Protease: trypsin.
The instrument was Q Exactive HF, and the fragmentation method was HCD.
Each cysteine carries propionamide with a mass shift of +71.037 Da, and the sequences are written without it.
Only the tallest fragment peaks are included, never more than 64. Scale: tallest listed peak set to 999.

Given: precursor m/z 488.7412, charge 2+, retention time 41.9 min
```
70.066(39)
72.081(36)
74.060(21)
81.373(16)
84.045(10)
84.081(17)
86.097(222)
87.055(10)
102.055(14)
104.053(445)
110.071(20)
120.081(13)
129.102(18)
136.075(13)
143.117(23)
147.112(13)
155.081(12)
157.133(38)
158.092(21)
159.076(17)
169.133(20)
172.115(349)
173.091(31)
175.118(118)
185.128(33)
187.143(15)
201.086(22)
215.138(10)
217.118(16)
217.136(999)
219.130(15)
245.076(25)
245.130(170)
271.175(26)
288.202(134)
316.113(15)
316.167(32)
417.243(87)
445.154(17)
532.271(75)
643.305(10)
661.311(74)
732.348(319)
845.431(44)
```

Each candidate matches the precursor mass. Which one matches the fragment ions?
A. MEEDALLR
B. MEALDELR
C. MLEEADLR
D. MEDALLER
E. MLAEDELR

Option E: MLAEDELR.

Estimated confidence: 0.99
Annotation:
mz,ion
84.045,Imm-E-H2O
86.097,Imm-L/I
102.055,Imm-E
104.053,Imm-M
157.133,int. LA-CO
158.092,y1-NH3
173.091,int. AE-CO
175.118,y1
185.128,int. LA
201.086,int. AE
217.136,a2
245.076,int. ED
245.130,b2
271.175,y2-NH3
288.202,y2
316.113,int. AED
316.167,b3
417.243,y3
445.154,int. AEDE
532.271,y4
643.305,y5-H2O
661.311,y5
732.348,y6
845.431,y7